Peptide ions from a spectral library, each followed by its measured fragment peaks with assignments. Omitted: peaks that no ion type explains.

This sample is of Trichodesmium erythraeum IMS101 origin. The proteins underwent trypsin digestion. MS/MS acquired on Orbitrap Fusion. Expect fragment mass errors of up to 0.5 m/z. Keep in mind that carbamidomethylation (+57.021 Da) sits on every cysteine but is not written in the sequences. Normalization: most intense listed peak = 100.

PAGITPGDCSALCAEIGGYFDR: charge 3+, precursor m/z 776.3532
175.1 21 y1
226.1 19 b3
272.1 14 y2-18
311.2 16 a4
339.2 19 b4
440.2 49 b5
441.0 15 b5 13C
600.3 15 y4
657.3 19 y5
714.3 100 y6
715.3 35 y6 13C
827.3 50 y7
828.4 29 y7 13C
956.4 43 y8 or b10
1027.4 65 y9 or b11
1187.4 32 y10
1188.5 13 y10 13C
1300.5 15 y11 or b13
Est. probability: 99%

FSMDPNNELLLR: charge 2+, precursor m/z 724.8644
175.2 16 y1
207.1 19 a2
217.1 8 b2-18
235.1 21 b2
288.2 9 y2
348.2 13 b3-18
401.2 15 y3
514.3 12 y4
542.2 8 y9^2
716.3 34 precursor-18^2
757.4 11 y6
871.4 20 y7
968.5 100 y8
969.4 37 y8 13C
1083.5 13 y9
Est. probability: 99%

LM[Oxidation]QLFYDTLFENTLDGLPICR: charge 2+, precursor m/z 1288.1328
136.0 12 imm Y
175.1 14 y1
261.2 18 b2
335.2 16 y2
389.1 81 b3
474.2 27 a4
484.2 28 b4-18
502.2 56 b4
545.2 81 y4
546.3 26 y4 13C
715.3 100 y6
1044.5 15 y9
1158.6 16 y10
1159.7 12 y10 13C
1434.6 25 y12
1435.6 26 y12 13C
1547.6 12 y13
Est. probability: 99%